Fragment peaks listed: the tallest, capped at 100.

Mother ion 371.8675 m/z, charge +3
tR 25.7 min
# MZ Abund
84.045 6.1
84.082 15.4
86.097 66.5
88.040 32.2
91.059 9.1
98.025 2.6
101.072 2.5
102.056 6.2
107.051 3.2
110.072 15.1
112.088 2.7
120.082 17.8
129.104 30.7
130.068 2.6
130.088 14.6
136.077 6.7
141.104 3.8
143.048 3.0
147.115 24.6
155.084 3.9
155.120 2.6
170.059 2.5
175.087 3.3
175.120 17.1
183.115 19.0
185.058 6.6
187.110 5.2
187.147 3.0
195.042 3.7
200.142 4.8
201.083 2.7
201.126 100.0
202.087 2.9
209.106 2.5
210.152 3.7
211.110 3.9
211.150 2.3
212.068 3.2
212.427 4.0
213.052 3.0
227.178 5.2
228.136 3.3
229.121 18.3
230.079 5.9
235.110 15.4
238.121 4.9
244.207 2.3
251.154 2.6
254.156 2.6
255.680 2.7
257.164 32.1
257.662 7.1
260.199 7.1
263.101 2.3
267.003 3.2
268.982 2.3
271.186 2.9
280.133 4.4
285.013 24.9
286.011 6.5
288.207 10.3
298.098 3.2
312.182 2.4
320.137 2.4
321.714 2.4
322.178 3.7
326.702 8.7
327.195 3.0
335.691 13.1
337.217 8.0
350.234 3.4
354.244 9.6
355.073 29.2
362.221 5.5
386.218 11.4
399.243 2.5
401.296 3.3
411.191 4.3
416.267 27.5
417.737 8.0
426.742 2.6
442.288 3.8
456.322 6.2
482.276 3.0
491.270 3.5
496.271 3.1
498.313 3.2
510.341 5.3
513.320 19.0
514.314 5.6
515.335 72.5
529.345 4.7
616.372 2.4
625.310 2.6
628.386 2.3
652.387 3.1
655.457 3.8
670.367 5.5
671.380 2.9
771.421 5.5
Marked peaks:
m/z 86.10: immonium L/I
m/z 88.04: a1
m/z 129.10: y1-H2O
m/z 147.12: y1
m/z 84.08: immonium K-NH3
m/z 110.07: immonium H
m/z 130.09: y1-NH3
m/z 335.69: y5++
m/z 386.22: y6++
m/z 260.20: y2
m/z 230.08: b2
m/z 771.42: y6
m/z 670.37: y5
m/z 510.34: y4
m/z 491.27: y8-NH3++
m/z 212.07: b2-H2O
m/z 213.05: b2-NH3
m/z 187.15: y3++
m/z 202.09: a2
m/z 255.68: y4++
Candidate: DNLTC(+57.02)HLLK
Certainty: 0.98
Other contenders: nothing close
PTMs: carbamidomethylation on C5
Elemental formula: C47H80N14O15S
Calculated monoisotopic mass: 1112.5648 Da
Intensity explained: 29%
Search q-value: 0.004
Protein: Midasin (MDN1, Q9NU22)
Neutral mass: 1112.581 Da

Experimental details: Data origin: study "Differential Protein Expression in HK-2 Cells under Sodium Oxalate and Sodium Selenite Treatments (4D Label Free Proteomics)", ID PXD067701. Taxon: Homo sapiens. The sample: strain: HK-2; material: cells. The enzyme used for digestion was trypsin. The spectra come from Q Exactive, and fragmentation was by HCD.